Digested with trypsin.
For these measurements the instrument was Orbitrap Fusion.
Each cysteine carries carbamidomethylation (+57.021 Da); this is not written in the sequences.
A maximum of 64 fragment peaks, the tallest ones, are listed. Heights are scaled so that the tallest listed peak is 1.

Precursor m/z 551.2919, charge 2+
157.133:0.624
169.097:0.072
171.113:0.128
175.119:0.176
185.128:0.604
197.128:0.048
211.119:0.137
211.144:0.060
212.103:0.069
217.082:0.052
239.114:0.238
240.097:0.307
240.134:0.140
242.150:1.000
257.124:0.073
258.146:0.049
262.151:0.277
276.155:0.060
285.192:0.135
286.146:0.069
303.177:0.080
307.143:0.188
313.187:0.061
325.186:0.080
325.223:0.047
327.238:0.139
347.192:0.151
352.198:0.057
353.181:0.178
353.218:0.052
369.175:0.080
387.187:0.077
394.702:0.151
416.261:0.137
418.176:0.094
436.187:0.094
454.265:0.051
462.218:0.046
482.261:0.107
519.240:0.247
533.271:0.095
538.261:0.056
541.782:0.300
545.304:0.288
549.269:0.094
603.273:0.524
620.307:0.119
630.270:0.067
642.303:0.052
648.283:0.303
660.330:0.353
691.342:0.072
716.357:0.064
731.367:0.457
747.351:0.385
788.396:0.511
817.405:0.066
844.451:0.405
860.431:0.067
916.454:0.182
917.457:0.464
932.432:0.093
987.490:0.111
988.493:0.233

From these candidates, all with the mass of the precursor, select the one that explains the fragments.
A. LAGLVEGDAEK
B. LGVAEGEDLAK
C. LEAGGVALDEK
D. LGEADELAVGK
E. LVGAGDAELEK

Selected: A, LAGLVEGDAEK. Matched b and y ions: 11 for A, 2 for B, 2 for C, 2 for D and 2 for E.

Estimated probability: 99%
Annotation: 242.15 (b3); 157.13 (a2); 185.13 (b2); 917.46 (y9); 747.35 (y7); 648.28 (y6); 519.24 (y5); 988.49 (y10); 347.19 (y3); 860.43 (y8); 630.27 (y6-H2O); 276.16 (y2); 258.15 (y2-H2O); 462.22 (y4)
Probable co-eluting peptide: QQLADELQR/2 at m/z 550.79, with 175.12 (y1); 257.12 (b2); 303.18 (y2); 416.26 (y3); 545.30 (y4); 660.33 (y5); 731.37 (y6); 844.45 (y7)